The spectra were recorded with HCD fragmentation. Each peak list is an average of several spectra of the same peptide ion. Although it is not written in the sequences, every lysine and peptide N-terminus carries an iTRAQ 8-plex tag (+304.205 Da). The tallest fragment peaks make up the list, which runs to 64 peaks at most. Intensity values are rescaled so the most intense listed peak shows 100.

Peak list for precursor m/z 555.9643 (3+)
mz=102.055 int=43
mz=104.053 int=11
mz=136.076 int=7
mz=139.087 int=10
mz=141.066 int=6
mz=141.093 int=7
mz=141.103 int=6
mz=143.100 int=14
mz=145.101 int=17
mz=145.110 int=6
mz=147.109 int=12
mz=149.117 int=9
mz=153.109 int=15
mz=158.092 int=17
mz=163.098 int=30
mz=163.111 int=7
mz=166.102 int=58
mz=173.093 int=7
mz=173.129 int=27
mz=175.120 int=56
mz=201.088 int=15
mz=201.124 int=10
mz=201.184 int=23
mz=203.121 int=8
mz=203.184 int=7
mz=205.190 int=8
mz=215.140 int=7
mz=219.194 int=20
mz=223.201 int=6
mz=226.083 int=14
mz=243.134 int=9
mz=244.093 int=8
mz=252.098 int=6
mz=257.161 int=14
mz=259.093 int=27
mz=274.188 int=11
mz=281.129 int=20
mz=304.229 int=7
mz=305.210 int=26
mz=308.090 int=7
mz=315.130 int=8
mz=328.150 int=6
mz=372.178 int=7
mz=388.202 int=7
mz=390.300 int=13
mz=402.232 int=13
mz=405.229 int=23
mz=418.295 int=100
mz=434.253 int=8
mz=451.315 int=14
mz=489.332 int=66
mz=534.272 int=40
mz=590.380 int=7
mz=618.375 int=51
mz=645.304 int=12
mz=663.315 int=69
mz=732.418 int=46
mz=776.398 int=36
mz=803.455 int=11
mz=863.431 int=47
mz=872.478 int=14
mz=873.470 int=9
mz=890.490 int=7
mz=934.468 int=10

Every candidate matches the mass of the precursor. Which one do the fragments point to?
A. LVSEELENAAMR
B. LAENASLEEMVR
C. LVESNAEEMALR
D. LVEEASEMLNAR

Candidate B. Totals of matched b and y ions: 2 for A, 14 for B, 2 for C and 2 for D.

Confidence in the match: high, 99%
Explained peaks: imm(E) at 102.055, imm(M) at 104.053, y1-NH3 at 158.092, internal AE-CO at 173.093, internal SL-CO at 173.129, y1 at 175.120, internal AE at 201.088, internal SL at 201.124, internal LE-CO at 215.140, internal EN-H2O at 226.083, internal LE at 243.134, internal EN at 244.093, y2-NH3 at 257.161, internal EE at 259.093, y2 at 274.188, tag ion at 305.210, internal AEN at 315.130, internal LEE at 372.178, y3-NH3 at 388.202, a1 at 390.300, y3 at 405.229, b1 at 418.295, b2 at 489.332, y4 at 534.272, a3 at 590.380, b3 at 618.375, y5-H2O at 645.304, y5 at 663.315, b4 at 732.418, y6 at 776.398, b5 at 803.455, y7 at 863.431, b6-H2O at 872.478, b6-NH3 at 873.470, b6 at 890.490, y8 at 934.468